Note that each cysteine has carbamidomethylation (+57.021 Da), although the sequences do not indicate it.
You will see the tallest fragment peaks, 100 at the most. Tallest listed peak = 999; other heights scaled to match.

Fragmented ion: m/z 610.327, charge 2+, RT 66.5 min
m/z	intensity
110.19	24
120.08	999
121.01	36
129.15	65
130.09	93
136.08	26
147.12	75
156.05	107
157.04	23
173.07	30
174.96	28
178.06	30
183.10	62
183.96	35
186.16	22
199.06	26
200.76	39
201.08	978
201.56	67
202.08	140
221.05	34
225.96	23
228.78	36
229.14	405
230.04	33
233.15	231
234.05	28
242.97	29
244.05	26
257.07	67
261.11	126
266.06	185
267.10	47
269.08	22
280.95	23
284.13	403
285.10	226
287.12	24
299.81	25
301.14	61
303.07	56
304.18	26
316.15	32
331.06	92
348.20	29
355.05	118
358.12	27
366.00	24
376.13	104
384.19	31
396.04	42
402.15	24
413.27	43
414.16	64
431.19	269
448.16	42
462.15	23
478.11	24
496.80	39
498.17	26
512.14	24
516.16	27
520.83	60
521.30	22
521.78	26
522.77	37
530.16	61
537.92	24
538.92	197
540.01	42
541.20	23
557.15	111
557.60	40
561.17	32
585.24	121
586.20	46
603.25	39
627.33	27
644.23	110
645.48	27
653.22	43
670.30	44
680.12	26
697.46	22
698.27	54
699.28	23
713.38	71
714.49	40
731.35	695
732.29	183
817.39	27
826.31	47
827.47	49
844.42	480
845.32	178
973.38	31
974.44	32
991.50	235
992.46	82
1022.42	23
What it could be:
  DLFLSNVFHK, 0.99
Modified residues: none | Monoisotopic mass: 1218.6397 Da | Intensity explained: 60% | Cleavages seen: 7 of 9 | Observed mass: 1218.639 Da | Stretches of unproven order: D1-L2, N6-V7
Marked peaks:
147.12	y1
284.13	y2
431.19	y3
644.23	y5
731.35	y6
844.42	y7
991.50	y8
229.14	b2
376.13	b3
130.09	y1-NH3
266.06	y2-H2O
627.33	y5-NH3
713.38	y6-H2O
974.44	y8-NH3
358.12	b3-H2O
201.08	a2
348.20	a3
120.08	imm. F
714.49	y6-H2O isotope
732.29	y6 isotope
845.32	y7 isotope
992.46	y8 isotope

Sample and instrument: Proteolysis: trypsin. Acquired with HCD fragmentation. Fragments were measured at unit resolution, so match them within 0.5 m/z.